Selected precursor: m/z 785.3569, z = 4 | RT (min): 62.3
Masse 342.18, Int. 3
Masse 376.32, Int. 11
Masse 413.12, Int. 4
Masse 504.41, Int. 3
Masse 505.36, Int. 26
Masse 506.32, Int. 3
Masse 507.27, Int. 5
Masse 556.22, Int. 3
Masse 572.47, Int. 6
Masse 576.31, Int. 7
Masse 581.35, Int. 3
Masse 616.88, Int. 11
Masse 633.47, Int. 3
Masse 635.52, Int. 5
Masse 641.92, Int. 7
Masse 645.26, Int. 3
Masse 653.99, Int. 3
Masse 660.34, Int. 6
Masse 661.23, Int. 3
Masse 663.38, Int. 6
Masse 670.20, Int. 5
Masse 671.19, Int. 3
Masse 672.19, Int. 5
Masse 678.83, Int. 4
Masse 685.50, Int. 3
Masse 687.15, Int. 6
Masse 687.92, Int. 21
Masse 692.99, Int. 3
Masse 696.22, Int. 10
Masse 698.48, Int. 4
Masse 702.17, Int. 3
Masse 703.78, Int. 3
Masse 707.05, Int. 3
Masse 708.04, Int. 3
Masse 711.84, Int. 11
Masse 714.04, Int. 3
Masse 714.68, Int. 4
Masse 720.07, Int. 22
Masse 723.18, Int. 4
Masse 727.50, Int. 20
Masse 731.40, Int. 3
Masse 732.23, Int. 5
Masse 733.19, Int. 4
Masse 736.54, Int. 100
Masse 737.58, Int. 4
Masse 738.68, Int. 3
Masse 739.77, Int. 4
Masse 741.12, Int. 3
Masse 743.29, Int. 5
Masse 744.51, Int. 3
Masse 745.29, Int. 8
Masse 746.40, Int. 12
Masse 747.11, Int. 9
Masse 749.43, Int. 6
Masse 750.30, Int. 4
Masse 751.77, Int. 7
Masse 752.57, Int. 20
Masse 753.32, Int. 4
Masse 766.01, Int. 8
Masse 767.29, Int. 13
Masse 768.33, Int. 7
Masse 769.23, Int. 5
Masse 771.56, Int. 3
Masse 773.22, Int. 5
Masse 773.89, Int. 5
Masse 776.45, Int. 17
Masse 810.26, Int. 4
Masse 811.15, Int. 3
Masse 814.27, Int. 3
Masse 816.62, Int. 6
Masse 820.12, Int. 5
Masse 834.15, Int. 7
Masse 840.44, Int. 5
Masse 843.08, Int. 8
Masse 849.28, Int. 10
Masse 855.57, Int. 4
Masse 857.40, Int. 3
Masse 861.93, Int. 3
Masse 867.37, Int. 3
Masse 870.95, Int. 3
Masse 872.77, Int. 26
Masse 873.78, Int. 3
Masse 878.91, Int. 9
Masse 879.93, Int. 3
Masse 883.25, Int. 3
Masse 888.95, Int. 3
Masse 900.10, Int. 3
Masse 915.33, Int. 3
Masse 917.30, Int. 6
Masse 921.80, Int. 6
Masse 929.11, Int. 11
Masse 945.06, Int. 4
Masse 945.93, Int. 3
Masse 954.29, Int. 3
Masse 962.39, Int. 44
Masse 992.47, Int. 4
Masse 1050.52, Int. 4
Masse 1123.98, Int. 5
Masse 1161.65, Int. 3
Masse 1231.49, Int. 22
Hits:
1. (+229.16)-NQSEEQSEASSEQLDQFTQS(+79.97)AEK(+229.16) 0.40
2. (+229.16)-NQSEEQSEASS(+79.97)EQLDQFTQSAEK(+229.16) 0.25
3. (+229.16)-NQSEEQSEASSEQLDQFT(+79.97)QSAEK(+229.16) 0.15
4. (+229.16)-NQSEEQSEAS(+79.97)SEQLDQFTQSAEK(+229.16) 0.05
The fragments leave the site open.
Source protein: Soluble lamin-associated protein of 75 kDa (FAM169A, Q9Y6X4); Measured neutral mass: 3137.398 Da
Assignments (best match): 376.32 y1 +K(+229.16), 505.36 y2 +E, 576.31 y3 +A, 743.29 y4 +S(+79.97), 616.88 b9++, 506.32 y2 13C

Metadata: The material is from Homo sapiens. Experimental condition: strain: HEK293T; material: cells; extract: phosphopeptide enrichment (Fe-NTA); fraction: 3. Proteins were subjected to digestion with trypsin. MS instrument: Orbitrap Fusion Lumos | fragmentation: CID. Fragment tolerance: 0.5 m/z.